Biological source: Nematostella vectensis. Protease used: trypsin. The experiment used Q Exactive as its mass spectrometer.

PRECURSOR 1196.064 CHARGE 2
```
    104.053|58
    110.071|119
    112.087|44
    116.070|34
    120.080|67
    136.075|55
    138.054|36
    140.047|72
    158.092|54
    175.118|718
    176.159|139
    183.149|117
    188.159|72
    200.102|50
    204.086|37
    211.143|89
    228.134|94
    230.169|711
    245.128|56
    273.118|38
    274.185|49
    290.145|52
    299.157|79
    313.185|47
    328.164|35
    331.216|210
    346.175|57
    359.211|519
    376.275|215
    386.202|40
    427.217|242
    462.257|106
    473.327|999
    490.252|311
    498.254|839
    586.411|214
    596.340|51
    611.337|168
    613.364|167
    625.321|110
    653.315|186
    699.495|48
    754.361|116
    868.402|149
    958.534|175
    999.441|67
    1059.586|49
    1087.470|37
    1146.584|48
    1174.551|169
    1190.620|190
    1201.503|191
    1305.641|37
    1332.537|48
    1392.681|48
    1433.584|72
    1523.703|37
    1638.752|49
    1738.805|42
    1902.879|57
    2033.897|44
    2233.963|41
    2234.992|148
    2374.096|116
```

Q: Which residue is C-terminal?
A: Arginine, symbol R.

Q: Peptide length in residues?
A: It contains 18 residues.

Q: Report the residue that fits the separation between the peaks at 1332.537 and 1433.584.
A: They sit 101.047 apart, and that matches threonine (T) (residue mass 101.048).

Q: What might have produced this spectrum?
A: [+229.1629]-EMYTNMSDMTPFTPIIDR (0.99)

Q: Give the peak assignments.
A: y1 (175.118), y2 (290.145), y5 (613.364), y8 (958.534), y9 (1059.586), y10 (1190.620), y11 (1305.641), y12 (1392.681), y13 (1523.703), y15 (1738.805), b1 (359.211), b2 (490.252), b3 (653.315), b4 (754.361), b5 (868.402), b6 (999.441), b8 (1201.503), b9 (1332.537), b10 (1433.584), y1-NH3 (158.092), y2-NH3 (273.118), y3-NH3 (386.202), y5-NH3 (596.340), a1 (331.216), a2 (462.257), a3 (625.321), internal PI-CO (183.149), internal PI (211.143), internal PF (245.128), internal TPF-H2O (328.164), internal TPF (346.175), immonium M (104.053), immonium R-NH3 (112.087), immonium F (120.080), immonium Y (136.075), tag ion (230.169)

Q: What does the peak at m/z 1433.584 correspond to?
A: The peak at m/z 1433.584 is the ion b10, which here means the first 10 residues (EMYTNMSDMT), charge 1+.

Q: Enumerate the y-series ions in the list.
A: y1, y2, y5, y8, y9, y10, y11, y12, y13 and y15.